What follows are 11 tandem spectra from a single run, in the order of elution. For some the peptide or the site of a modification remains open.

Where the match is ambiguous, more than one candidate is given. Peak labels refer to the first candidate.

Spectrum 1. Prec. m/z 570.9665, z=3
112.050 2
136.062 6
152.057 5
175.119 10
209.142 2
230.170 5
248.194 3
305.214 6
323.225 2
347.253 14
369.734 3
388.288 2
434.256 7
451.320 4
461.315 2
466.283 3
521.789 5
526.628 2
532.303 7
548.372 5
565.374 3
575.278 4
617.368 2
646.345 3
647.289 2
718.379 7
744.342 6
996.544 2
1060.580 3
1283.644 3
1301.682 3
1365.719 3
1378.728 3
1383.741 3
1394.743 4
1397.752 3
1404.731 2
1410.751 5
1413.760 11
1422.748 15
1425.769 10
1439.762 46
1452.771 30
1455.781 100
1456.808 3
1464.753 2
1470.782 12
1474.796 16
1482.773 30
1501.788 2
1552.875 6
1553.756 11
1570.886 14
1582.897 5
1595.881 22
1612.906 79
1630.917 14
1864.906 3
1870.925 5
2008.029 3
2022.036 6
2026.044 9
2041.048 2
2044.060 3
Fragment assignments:
mz,ion
175.119,y(1)
434.256,y(4) 2+
305.214,intact tag
369.734,y(3) 2+
996.544,y(5)
461.315,b(1)
617.368,b(3)-H3PO4
Match: (tmtpro)-RS(ph)SEEMK(tmtpro)R (50%); (tmtpro)-RSS(ph)EEMK(tmtpro)R (40%)
Positional isomers that this scan does not fully resolve.
Observed mass: 1709.878 Da

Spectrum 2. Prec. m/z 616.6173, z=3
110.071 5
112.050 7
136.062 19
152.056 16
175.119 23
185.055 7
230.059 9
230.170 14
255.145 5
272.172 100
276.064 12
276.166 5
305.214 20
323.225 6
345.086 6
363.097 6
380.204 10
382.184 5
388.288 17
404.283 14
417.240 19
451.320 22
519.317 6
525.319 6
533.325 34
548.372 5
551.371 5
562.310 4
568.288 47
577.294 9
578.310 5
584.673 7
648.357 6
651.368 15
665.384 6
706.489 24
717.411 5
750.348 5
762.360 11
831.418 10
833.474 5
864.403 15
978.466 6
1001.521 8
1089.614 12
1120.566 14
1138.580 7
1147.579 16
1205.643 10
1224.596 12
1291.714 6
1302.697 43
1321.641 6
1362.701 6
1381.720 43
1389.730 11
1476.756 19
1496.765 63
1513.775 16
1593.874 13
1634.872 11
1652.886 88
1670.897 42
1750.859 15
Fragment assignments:
mz,ion
272.172,y(2)
533.325,b(2)
175.119,y(1)
305.214,intact tag
651.368,y(6)-H3PO4
404.283,b(1)
1001.521,b(7)-H3PO4
255.145,y(2)-NH3
717.411,b(4)
Match: (tmtpro)-VEPSSQS(ph)PGRS(ph)PR (80%); (tmtpro)-VEPSS(ph)QSPGRS(ph)PR (15%)
Positional isomers that this scan does not fully resolve.
Observed mass: 1846.830 Da

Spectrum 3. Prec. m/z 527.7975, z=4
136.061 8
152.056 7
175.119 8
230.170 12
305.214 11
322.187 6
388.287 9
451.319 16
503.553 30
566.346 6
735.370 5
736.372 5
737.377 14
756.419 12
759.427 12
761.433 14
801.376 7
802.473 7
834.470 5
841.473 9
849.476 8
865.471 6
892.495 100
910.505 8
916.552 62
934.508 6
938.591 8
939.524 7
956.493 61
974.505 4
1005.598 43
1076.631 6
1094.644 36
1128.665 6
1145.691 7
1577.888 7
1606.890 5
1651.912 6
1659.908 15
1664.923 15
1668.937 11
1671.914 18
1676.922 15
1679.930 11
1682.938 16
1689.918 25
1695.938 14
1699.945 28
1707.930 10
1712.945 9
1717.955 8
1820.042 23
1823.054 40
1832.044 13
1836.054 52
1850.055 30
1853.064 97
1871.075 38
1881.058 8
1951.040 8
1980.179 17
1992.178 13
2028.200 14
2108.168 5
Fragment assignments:
mz,ion
916.552,y(5)
1094.644,b(5)-H3PO4
451.319,y(1)
305.214,intact tag
938.591,b(3)
802.473,y(4)-NH3
566.346,y(2)
2108.168,p
Match: (tmtpro)-K(tmtpro)SNSS(ph)PPRDK(tmtpro) (65%); (tmtpro)-K(tmtpro)SNS(ph)SPPRDK(tmtpro) (20%)
Positional isomers that this scan does not fully resolve.
Observed mass: 2107.161 Da

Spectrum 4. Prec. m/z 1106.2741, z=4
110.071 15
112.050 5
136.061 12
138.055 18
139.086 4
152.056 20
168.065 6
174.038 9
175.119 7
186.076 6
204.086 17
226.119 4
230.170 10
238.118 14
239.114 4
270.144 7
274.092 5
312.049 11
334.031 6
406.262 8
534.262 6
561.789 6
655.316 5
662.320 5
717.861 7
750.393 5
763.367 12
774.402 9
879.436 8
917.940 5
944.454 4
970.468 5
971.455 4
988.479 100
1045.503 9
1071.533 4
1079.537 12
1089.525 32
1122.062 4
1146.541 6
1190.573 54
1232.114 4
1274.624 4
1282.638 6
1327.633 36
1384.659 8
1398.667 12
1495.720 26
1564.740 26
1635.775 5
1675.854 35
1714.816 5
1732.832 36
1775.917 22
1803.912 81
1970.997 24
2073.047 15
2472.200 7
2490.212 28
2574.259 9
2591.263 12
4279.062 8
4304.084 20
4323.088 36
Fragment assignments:
mz,ion
988.479,y(9)
1803.912,b(13)
1190.573,y(11)
1732.832,y(17)-H3PO4
1327.633,y(12)
1675.854,b(12)
1089.525,y(10)
1495.720,y(14)
1564.740,y(15)-H3PO4
1775.917,a(13)
2073.047,b(16)
110.071,immonium H
1398.667,y(13)
763.367,y(7)
2574.259,b(21)-H2O
774.402,b(11) 2+
406.262,b(1)
879.436,b(5)
175.119,y(1)
270.144,PAT internal
717.861,b(10) 2+
534.262,y(5)
561.789,b(7) 2+
662.320,y(6)
1635.775,y(16)-H3PO4
970.468,y(9)-H2O
750.393,b(4)
655.316,y(12)-H2O 2+
226.119,PQ internal
239.114,HT internal
1122.062,b(18)-H2O 2+
971.455,y(9)-NH3
Match: (tmtpro)-TQSEESRPQSLQQPATSTTETPAS(ph)PAHTTPQTQNTSGR (95%)
Modified residues: a TMTpro tag on the N-terminus and phosphorylation on S24
Calculated monoisotopic mass: 4421.0693 Da
Error: -0.5 ppm
Observed mass: 4421.067 Da

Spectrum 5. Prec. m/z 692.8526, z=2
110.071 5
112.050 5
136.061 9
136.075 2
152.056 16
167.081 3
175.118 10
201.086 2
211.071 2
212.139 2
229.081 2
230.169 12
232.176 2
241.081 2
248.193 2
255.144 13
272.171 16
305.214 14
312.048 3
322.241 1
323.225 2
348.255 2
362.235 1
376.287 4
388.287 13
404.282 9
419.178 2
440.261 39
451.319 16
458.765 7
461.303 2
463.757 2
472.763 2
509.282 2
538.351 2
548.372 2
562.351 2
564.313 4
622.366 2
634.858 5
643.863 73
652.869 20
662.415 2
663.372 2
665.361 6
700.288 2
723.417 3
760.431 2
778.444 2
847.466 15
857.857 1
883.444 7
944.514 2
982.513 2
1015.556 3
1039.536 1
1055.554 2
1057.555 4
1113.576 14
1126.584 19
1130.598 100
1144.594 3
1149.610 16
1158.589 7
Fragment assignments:
mz,ion
643.863,p-H3PO4 2+
440.261,y(4)
272.171,y(2)
847.466,b(5)-H3PO4
305.214,intact tag
255.144,y(2)-NH3
175.118,y(1)
404.282,b(1)
883.444,y(8)-H3PO4
665.361,b(3)
376.287,a(1)
564.313,b(2)
1015.556,b(7)-H3PO4
723.417,y(7)-H3PO4
778.444,b(4)
509.282,y(5)-H3PO4
944.514,b(6)-H3PO4
622.366,y(6)-H3PO4
760.431,b(4)-H2O
Match: (tmtpro)-VC(cam)TIS(ph)PAPR (99%)
Modified residues: a TMTpro tag on the N-terminus, carbamidomethylation on C2 and phosphorylation on S5
Calculated monoisotopic mass: 1383.6906 Da
Error: +0.0 ppm
Observed mass: 1383.691 Da

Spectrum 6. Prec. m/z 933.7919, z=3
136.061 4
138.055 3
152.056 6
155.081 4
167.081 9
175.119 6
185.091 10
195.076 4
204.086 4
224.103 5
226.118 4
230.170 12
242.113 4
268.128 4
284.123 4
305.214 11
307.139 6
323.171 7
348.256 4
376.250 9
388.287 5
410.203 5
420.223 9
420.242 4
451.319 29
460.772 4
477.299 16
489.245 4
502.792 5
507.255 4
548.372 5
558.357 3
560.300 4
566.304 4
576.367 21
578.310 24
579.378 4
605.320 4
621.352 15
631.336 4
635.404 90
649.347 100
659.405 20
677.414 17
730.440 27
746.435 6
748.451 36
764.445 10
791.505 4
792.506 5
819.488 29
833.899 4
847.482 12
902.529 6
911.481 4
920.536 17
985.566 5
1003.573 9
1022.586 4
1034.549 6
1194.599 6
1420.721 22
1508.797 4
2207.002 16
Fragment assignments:
mz,ion
635.404,y(3)
748.451,b(5)
819.488,b(6)
451.319,y(1)
730.440,b(5)-H2O
576.367,b(3)
659.405,b(4)-H2O
677.414,b(4)
920.536,b(7)
477.299,b(2)
847.482,y(5)-CH4SO
305.214,intact tag
185.091,PS internal
764.445,y(4)
376.250,b(1)
167.081,PS-H2O internal
1003.573,b(8)-H2O
746.435,y(4)-H2O
902.529,b(7)-H2O
1194.599,y(8)
548.372,a(3)
284.123,PGE internal
155.081,PG internal
348.256,a(1)
911.481,y(5)
558.357,b(3)-H2O
Match: (tmtpro)-ATVTAATTTTGSAS(ph)PGEM(ox)EPSK(tmtpro) (55%); (tmtpro)-ATVTAATTTTGS(ph)ASPGEM(ox)EPSK(tmtpro) (10%); (tmtpro)-ATVTAATTT(ph)TGSASPGEM(ox)EPSK(tmtpro) (10%); (tmtpro)-ATVTAATT(ph)TTGSASPGEM(ox)EPSK(tmtpro) (10%)
Positional isomers that this scan does not fully resolve.
Observed mass: 2798.354 Da

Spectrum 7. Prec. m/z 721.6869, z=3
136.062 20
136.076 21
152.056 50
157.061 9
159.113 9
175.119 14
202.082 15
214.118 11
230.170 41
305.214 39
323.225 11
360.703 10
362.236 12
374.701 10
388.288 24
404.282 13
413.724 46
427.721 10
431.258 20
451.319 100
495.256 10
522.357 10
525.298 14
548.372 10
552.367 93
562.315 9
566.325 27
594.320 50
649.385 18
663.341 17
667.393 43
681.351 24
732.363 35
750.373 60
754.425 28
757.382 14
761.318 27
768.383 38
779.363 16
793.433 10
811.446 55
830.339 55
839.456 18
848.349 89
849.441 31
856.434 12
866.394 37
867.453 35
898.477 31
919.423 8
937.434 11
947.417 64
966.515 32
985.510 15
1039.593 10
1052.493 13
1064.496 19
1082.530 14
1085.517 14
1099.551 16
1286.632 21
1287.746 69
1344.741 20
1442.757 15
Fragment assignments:
mz,ion
451.319,y(1)
552.367,y(2)
848.349,b(5)-H2O
947.417,b(6)-H2O
811.446,y(5)
594.320,b(3)-H3PO4
667.393,y(3)
305.214,intact tag
768.383,b(5)-H3PO4
867.453,b(6)-H3PO4
966.515,b(7)-H3PO4
898.477,y(6)
754.425,y(4)
761.318,b(4)-H2O
681.351,b(4)-H3PO4
136.076,immonium Y
431.258,b(2)-H3PO4
1064.496,b(7)
649.385,y(3)-H2O
1099.551,y(8)
985.510,y(7)
202.082,NS internal
1082.530,y(8)-NH3
362.236,b(1)
214.118,VN internal
793.433,y(5)-H2O
Match: (tmtpro)-GS(ph)YSSVVNSSGSDTK(tmtpro) (98%)
Modified residues: a TMTpro tag on the N-terminus, phosphorylation on S2 and a TMTpro tag on K15
Calculated monoisotopic mass: 2162.0390 Da
Error: -0.0 ppm
Observed mass: 2162.039 Da

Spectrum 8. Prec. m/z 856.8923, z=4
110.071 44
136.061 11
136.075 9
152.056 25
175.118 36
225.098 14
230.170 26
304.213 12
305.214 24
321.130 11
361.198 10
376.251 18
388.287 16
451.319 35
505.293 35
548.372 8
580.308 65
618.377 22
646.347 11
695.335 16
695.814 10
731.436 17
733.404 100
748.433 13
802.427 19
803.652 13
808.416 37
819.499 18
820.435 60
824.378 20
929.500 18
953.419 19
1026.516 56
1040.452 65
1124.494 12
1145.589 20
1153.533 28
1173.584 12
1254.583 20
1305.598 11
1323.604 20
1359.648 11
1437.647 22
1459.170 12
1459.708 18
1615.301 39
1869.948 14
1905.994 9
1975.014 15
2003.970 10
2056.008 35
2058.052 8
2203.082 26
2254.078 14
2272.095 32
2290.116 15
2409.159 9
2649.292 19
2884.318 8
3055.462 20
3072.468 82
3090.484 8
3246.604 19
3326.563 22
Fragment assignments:
mz,ion
733.404,b(4)
1040.452,y(8)
580.308,y(4)
820.435,b(5)
1026.516,b(7)-H3PO4
110.071,immonium H
175.118,y(1)
505.293,b(2)
2056.008,y(15)-H3PO4
1153.533,y(9)
2203.082,y(16)-H3PO4
305.214,intact tag
618.377,b(3)
1437.647,y(12)-H3PO4
1323.604,y(11)-H3PO4
824.378,y(6)
1254.583,y(10)
802.427,b(5)-H2O
953.419,y(7)
376.251,b(1)
695.335,y(5)
1869.948,y(13)-H3PO4
225.098,SH internal
1124.494,b(7)
1173.584,b(8)-H3PO4
1359.648,b(10)-H3PO4
2003.970,b(12)
1905.994,b(12)-H3PO4
136.075,immonium Y
Match: (tmtpro)-AEIDSHS(ph)FGEK(tmtpro)NS(ph)TLSEEDYIER (80%); (tmtpro)-AEIDS(ph)HSFGEK(tmtpro)NS(ph)TLSEEDYIER (15%)
Positional isomers that this scan does not fully resolve.
Observed mass: 3423.540 Da

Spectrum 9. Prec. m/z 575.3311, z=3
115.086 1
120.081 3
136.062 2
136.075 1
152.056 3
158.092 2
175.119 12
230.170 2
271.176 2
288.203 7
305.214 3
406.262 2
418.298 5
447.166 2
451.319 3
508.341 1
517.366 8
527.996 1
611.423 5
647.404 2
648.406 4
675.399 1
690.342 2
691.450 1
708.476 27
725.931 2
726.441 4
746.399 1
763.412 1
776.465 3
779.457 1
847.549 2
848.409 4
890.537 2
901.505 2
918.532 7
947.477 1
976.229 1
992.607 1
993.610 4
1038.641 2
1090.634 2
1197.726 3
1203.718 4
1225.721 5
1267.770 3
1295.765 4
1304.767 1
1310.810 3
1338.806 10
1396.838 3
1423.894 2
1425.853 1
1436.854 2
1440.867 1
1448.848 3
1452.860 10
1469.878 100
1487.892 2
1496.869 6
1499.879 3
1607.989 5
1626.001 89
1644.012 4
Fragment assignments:
mz,ion
708.476,y(6)
175.119,y(1)
1338.806,b(10)-H3PO4
918.532,b(6)-H3PO4
288.203,y(2)
1225.721,b(9)-H3PO4
611.423,y(5)
726.441,b(11)-H3PO4 2+
305.214,intact tag
1038.641,y(9)
406.262,b(1)
271.176,y(2)-NH3
847.549,y(7)-NH3
158.092,y(1)-NH3
691.450,y(6)-NH3
675.399,b(4)-H3PO4
Match: (tmtpro)-TLS(ph)SSRPPLLLR (85%); (tmtpro)-TLSS(ph)SRPPLLLR (5%)
Positional isomers that this scan does not fully resolve.
Modified residues: a TMTpro tag on the N-terminus and phosphorylation on S3
Calculated monoisotopic mass: 1722.9718 Da
Error: -0.2 ppm
Observed mass: 1722.971 Da

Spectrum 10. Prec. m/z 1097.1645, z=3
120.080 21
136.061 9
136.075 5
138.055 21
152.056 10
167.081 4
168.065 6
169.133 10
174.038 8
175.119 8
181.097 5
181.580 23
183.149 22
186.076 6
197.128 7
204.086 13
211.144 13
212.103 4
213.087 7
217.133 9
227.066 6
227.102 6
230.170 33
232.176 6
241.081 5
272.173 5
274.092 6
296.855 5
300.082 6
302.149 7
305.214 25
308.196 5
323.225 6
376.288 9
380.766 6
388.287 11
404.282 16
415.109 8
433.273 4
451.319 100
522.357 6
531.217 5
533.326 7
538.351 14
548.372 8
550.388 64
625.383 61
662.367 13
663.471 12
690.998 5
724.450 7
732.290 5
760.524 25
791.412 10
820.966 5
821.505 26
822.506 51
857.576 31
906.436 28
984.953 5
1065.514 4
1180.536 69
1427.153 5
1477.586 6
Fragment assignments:
mz,ion
451.319,y(1)
625.383,y(3)
906.436,b(5)
821.505,y(5)
305.214,intact tag
120.080,immonium F
404.282,b(1)
538.351,y(2)
662.367,b(3)
791.412,b(4)
376.288,a(1)
724.450,y(4)
533.326,b(2)
302.149,PFG internal
Match: (tmtpro)-VEEEDT(ph)GDPFGFDSDDESLPVSSK(tmtpro) (50%); (tmtpro)-VEEEDTGDPFGFDSDDES(ph)LPVSSK(tmtpro) (20%); (tmtpro)-VEEEDTGDPFGFDS(ph)DDESLPVSSK(tmtpro) (15%)
Positional isomers that this scan does not fully resolve.
Observed mass: 3288.472 Da

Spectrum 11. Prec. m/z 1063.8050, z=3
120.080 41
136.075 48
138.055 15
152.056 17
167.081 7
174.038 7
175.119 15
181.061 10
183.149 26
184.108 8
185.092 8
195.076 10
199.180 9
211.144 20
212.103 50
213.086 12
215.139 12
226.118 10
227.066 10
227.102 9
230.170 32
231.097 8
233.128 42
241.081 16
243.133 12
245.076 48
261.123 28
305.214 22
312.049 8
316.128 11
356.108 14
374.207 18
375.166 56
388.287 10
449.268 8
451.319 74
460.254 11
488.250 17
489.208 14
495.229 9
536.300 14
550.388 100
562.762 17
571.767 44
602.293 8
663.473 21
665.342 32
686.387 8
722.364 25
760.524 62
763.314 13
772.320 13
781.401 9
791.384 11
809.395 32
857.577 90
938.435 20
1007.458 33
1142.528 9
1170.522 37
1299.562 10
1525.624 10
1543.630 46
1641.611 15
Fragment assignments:
mz,ion
375.166,PNY internal
136.075,immonium Y
245.076,y(2)-H2O
1543.630,b(12)-H3PO4
1170.522,b(9)-H3PO4
1007.458,b(8)-H3PO4
665.342,b(4)
809.395,b(6)
722.364,b(5)
305.214,intact tag
938.435,b(7)
374.207,PYL internal
488.250,PNYL internal
1641.611,b(12)
536.300,b(3)
489.208,NPNY internal
791.384,b(6)-H2O
1299.562,b(10)-H3PO4
781.401,a(6)
449.268,b(2)
686.387,PYLVVN internal
Match: (tmtpro)-GSSEGSES(ph)YEEDPYLVVNPNYLLED (90%)
Modified residues: a TMTpro tag on the N-terminus and phosphorylation on S8
Calculated monoisotopic mass: 3188.3923 Da
Error: +0.3 ppm
Observed mass: 3188.393 Da

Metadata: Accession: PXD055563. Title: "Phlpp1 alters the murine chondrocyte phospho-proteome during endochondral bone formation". Biological source: Mus musculus. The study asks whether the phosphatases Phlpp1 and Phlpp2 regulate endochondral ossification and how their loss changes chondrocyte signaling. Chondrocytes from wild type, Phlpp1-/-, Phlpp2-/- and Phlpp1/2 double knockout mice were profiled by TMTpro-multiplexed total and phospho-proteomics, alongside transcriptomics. Recorded for this sample: material: chondrocytes; extract: phosphopeptide enriched (Fe-NTA); fraction: 07. The proteins had been digested by trypsin. Data were collected on Orbitrap Fusion Lumos.